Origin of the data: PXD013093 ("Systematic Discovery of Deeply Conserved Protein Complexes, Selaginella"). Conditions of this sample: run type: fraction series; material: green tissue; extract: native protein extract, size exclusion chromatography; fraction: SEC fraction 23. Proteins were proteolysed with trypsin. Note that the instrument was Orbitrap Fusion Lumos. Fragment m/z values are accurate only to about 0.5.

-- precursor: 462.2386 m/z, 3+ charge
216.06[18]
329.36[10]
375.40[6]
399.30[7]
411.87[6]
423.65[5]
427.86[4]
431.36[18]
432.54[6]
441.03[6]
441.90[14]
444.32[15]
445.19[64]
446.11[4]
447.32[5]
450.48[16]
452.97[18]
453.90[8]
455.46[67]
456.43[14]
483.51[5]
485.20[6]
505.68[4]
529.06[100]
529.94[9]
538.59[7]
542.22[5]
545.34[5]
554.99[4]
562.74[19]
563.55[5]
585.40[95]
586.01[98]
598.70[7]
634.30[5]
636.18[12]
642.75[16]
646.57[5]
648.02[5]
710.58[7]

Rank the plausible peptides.
TNIFSHFYLSR
Confidence in the match: high
Other candidates: nothing close

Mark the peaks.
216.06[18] b2+
329.36[10] b3+
375.40[6] y3+
399.30[7] ?
411.87[6] y6++
423.65[5] ?
427.86[4] ?
431.36[18] ?
432.54[6] ?
441.03[6] ?
441.90[14] ?
444.32[15] ?
445.19[64] ?
446.11[4] ?
447.32[5] ?
450.48[16] ?
452.97[18] ?
453.90[8] ?
455.46[67] y7++
456.43[14] ?
483.51[5] ?
485.20[6] ?
505.68[4] ?
529.06[100] y8++
529.94[9] ?
538.59[7] y4+
542.22[5] ?
545.34[5] ?
554.99[4] ?
562.74[19] b9++
563.55[5] ?
585.40[95] y9++
586.01[98] ?
598.70[7] ?
634.30[5] ?
636.18[12] ?
642.75[16] y10++
646.57[5] ?
648.02[5] ?
710.58[7] ?

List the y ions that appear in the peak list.
y3, y4, y6, y7, y8, y9 and y10.

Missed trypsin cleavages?
Count: 0.

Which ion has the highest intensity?
The identity of the m/z 529.06 peak is y8++: the last 8 residues (FSHFYLSR), charge 2+.